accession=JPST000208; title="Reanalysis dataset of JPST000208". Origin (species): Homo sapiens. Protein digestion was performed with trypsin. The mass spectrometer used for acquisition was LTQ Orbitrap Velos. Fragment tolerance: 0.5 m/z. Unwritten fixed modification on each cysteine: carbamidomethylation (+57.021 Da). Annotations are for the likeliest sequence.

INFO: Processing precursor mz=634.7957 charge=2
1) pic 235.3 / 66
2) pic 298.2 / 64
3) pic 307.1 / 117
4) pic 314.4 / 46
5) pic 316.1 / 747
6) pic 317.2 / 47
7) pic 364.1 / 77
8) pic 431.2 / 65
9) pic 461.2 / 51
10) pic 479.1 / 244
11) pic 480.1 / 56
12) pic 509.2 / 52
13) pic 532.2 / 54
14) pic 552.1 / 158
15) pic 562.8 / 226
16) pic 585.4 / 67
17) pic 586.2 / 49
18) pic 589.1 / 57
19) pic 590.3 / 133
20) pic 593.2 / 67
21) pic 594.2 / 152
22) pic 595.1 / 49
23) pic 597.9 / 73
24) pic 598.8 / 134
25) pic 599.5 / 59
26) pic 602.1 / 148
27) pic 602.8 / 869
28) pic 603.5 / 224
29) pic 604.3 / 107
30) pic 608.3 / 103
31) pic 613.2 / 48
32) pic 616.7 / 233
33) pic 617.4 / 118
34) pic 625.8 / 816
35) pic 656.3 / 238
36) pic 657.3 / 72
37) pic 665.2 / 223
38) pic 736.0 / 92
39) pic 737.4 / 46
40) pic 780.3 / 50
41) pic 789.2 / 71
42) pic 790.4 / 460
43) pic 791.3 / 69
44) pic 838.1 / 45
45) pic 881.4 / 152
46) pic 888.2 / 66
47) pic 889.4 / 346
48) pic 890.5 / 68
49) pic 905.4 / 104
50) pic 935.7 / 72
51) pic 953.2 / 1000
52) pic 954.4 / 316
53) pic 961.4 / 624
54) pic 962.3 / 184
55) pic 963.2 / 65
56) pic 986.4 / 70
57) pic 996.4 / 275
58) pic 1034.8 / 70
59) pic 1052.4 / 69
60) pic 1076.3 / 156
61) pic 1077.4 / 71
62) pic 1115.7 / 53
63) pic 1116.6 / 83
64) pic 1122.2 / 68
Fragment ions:
625.8  prec-H2O^2
996.4  y9
562.8  y10^2
665.2  y6
552.1  y5
881.4  y8
461.2  a5
780.3  y7
Rank 1: GSKDTDICSSAK (99%)
Modifications: only the fixed ones | Formula: C49H85N15O22S | Theoretical neutral mass: 1267.5714 Da | Explained intensity: 18% | Bonds covered: 6 of 11 | Order not fixed by the main ion series: G1-S2, C8-K12